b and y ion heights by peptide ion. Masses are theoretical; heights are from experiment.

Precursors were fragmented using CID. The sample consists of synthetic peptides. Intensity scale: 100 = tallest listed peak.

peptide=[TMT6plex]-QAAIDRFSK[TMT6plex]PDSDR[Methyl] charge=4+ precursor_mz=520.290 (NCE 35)
189.135 13 y1
302.140 1 y5^2+
358.229 2 b1
391.194 16 y3
429.266 4 b2
442.761 7 b6^2+
450.916 43 y9^3+
480.769 8 y6^2+
489.258 2 y10^3+
492.629 5 b9^3+
500.303 10 b3
506.221 5 y4
559.811 1 b8^2+
563.323 78 b11^3+
574.311 5 y13^3+
592.333 2 b12^3+
597.819 15 y8^2+
603.273 6 y5
613.387 5 b4
630.676 100 b13^3+
675.870 1 y9^2+
728.414 15 b5
860.963 1 y13^2+
884.515 1 b6

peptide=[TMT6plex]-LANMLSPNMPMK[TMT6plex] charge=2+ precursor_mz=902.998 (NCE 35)
343.254 12 b1
376.276 20 y1
414.291 12 b2
473.756 2 y6^2+
507.316 3 y2
517.272 2 y7^2+
528.334 30 b3
604.369 69 y3
659.375 49 b4
735.409 16 y4
772.459 60 b5
849.452 8 y5
859.491 86 b6
946.505 100 y6
956.544 1 b7
1033.537 62 y7
1070.587 17 b8
1146.621 25 y8
1201.627 29 b9
1277.662 10 y9
1391.705 10 y10
1429.720 7 b11
1462.742 13 y11

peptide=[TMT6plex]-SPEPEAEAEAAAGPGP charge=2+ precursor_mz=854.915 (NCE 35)
270.145 19 y3
327.166 33 y4
398.203 17 y5
469.241 6 y6
540.278 6 y7
543.298 3 b3
669.320 8 y8
740.357 11 y9
769.393 11 b5
840.430 8 b6
969.473 8 b7
1040.510 6 b8
1166.532 3 y13
1169.552 11 b9
1240.589 11 b10
1311.627 36 b11
1382.664 94 b12
1439.685 100 b13

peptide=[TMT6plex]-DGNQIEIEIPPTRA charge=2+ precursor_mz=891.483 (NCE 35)
345.197 26 b1
347.204 1 y3
402.219 3 b2
444.257 5 y4
516.262 12 b3
541.309 75 y5
644.320 38 b4
654.393 56 y6
690.878 2 y12^2+
719.388 12 y13^2+
757.404 36 b5
783.436 18 y7
846.960 37 b13^2+
896.520 16 y8
999.531 22 b7
1025.563 23 y9
1128.573 100 b8
1138.647 16 y10
1241.657 79 b9
1266.705 5 y11
1338.710 2 b10
1380.748 2 y12
1437.770 33 y13
1536.811 2 b12

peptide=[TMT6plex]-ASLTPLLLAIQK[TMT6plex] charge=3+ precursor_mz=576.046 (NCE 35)
309.213 6 y3^2+
344.731 3 y4^2+
376.276 85 y1
401.273 3 y5^2+
501.323 3 b3
504.334 100 y2
562.884 3 y8^2+
602.371 6 b4
617.418 36 y3
669.950 6 y10^2+
688.456 15 y4
925.592 9 b7
1038.676 6 b8
1109.713 6 b9

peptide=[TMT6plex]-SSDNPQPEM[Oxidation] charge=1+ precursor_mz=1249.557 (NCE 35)
392.149 4 y3
404.234 2 b2
519.261 38 b3
520.207 2 y4
617.260 8 y5
633.304 32 b4
730.357 5 b5
731.303 10 y6
858.415 100 b6
933.362 2 y8
955.468 3 b7
1084.511 43 b8

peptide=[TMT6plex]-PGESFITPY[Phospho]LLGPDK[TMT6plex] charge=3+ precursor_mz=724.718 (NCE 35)
294.681 10 y3^2+
323.192 5 y4^2+
376.276 36 y1
379.734 5 y5^2+
436.276 5 y6^2+
491.303 7 y2
513.287 5 b3
557.791 5 y7^2+
588.355 90 y3
600.319 5 b4
606.317 100 y8^2+
645.377 87 y4
656.841 20 y9^2+
713.383 16 y10^2+
747.387 7 b5
758.461 11 y5
830.433 7 y12^2+
860.472 34 b6
871.545 3 y6
894.955 2 y13^2+
961.519 82 b7
1058.572 2 b8
1211.627 3 y8
1301.602 3 b9
1414.686 2 b10
1527.770 3 b11
1584.791 5 b12

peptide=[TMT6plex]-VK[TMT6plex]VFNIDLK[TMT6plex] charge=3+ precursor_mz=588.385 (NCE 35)
329.239 9 b1
343.752 12 b2^2+
359.239 1 y4^2+
376.276 24 y1
393.286 18 b3^2+
466.820 28 b4^2+
489.360 52 y2
523.842 60 b5^2+
580.384 15 b6^2+
604.387 23 y3
637.897 100 b7^2+
686.497 2 b2
694.439 12 b8^2+
717.471 21 y4
785.565 2 b3
831.514 15 y5
932.633 2 b4
978.582 7 y6
1046.676 3 b5
1077.651 2 y7
1274.787 3 b7

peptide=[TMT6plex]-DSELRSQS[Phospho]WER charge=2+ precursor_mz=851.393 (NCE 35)
304.162 5 y2
345.197 74 b1
415.732 1 b5^2+
432.229 6 b2
436.669 1 y6^2+
459.248 2 b6^2+
490.241 22 y3
514.719 3 y7^2+
523.277 5 b7^2+
561.272 29 b3
571.261 4 y8^2+
606.777 5 b8^2+
635.782 3 y9^2+
657.239 7 y4
674.356 12 b4
679.298 38 y10^2+
699.816 7 b9^2+
764.338 19 b10^2+
785.298 42 y5
830.457 100 b5
872.330 7 y6
917.489 8 b6
1028.431 8 y7
1045.548 15 b7
1141.515 15 y8
1212.546 4 b8
1270.558 2 y9
1357.590 56 y10
1527.668 20 b10

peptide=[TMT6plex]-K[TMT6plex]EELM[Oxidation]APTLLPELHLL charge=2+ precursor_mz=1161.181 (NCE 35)
382.245 6 y3
495.329 6 y4
573.350 1 y10^2+
587.428 7 b1
624.372 2 y5
687.889 3 b8^2+
716.471 7 b2
721.424 43 y6
744.431 25 b9^2+
800.973 56 b10^2+
803.450 6 y14^2+
834.508 11 y7
845.513 12 b3
849.499 1 b11^2+
867.971 2 y15^2+
914.021 9 b12^2+
947.592 5 y8
958.597 11 b4
970.563 29 b13^2+
1039.092 100 b14^2+
1048.640 5 y9
1095.634 89 b15^2+
1105.633 22 b5
1145.693 10 y10
1176.670 18 b6
1216.730 6 y11
1273.723 1 b7
1363.765 2 y12
1374.770 5 b8
1476.849 3 y13
1487.854 16 b9
1600.938 68 b10
1605.892 1 y14
1734.935 1 y15
1827.034 5 b12
1940.118 9 b13

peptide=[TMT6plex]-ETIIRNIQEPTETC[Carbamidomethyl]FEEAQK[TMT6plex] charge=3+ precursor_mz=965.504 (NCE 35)
359.213 12 b1
376.276 64 y1
421.768 16 b5^2+
460.260 8 b2
478.790 8 b6^2+
490.766 4 y6^2+
504.334 24 y2
535.332 8 b7^2+
573.345 16 b3
575.371 40 y3
599.361 28 b8^2+
621.305 4 y8^2+
663.883 76 b9^2+
685.827 12 y9^2+
686.429 20 b4
704.414 36 y4
712.409 12 b10^2+
736.350 16 y10^2+
762.933 12 b11^2+
784.877 48 y11^2+
827.454 64 b12^2+
833.457 24 y5
842.530 16 b5
849.398 16 y12^2+
877.978 28 b13^2+
913.427 56 y13^2+
956.573 68 b6
957.993 16 b14^2+
980.525 24 y6
1031.527 16 b15^2+
1069.657 8 b7
1096.049 40 b16^2+
1105.042 4 y16^2+
1140.556 32 y7
1160.570 72 b17^2+
1161.583 40 y17^2+
1196.089 48 b18^2+
1197.715 24 b8
1218.125 4 y18^2+
1241.603 24 y8
1260.118 20 b19^2+
1268.649 36 y19^2+
1326.758 56 b9
1370.646 100 y9
1423.811 4 b10
1471.694 8 y10
1524.858 12 b11
1568.746 24 y11
1653.901 8 b12
1754.949 8 b13

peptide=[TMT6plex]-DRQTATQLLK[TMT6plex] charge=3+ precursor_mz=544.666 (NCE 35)
245.184 1 y2^2+
251.153 5 b2^2+
301.726 4 y3^2+
315.182 5 b3^2+
345.197 14 b1
365.706 5 b4^2+
376.276 65 y1
401.224 6 b5^2+
416.279 1 y5^2+
451.748 18 b6^2+
489.360 100 y2
501.298 18 b2
502.321 14 y7^2+
515.778 61 b7^2+
572.320 41 b8^2+
602.444 52 y3
628.862 20 b9^2+
629.357 24 b3
644.401 34 y9^2+
730.405 31 b4
801.442 5 b5
831.550 10 y5
902.587 9 y6
1003.635 2 y7
1030.548 6 b7
1131.693 2 y8
1143.632 2 b8
1256.716 2 b9